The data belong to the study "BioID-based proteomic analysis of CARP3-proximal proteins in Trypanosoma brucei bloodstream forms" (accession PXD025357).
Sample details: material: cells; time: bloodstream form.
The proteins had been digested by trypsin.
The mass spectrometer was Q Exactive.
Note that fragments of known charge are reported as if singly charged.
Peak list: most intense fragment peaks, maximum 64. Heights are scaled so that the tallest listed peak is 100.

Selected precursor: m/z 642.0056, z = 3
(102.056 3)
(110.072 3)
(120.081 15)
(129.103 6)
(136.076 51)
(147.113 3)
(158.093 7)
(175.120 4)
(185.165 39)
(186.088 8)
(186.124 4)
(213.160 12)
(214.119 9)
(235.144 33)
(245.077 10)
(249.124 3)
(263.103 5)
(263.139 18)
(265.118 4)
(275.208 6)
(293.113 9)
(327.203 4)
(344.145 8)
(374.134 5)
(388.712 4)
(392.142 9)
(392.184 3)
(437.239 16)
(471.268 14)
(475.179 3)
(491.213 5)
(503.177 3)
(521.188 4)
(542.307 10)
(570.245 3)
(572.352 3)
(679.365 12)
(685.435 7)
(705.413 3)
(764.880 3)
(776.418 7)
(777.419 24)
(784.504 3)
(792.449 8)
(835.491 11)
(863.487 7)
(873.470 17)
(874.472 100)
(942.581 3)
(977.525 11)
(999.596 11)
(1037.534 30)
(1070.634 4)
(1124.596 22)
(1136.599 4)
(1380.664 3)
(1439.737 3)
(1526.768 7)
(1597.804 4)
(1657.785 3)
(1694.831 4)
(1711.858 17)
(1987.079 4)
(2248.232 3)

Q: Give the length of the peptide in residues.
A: The peptide is 18 residues long.

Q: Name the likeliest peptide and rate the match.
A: LVNASDSIFNASTTLDKK (confidence 99%)

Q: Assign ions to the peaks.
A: 120.081: imm. F; 129.103: y1-H2O; 147.113: y1; 185.165: a2; 213.160: b2; 275.208: y2; 327.203: b3; 705.413: y6; 792.449: y7; 863.487: y8; 977.525: y9; 1124.596: y10; 1439.737: y13; 1526.768: y14; 1597.804: y15; 1694.831: y16-NH3; 1711.858: y16

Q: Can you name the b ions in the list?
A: b2 and b3.

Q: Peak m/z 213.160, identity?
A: The m/z 213.160 peak is b2, meaning the first 2 residues (LV), charge 1+.

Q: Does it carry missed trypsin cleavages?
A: The number of missed sites is 1: after K17.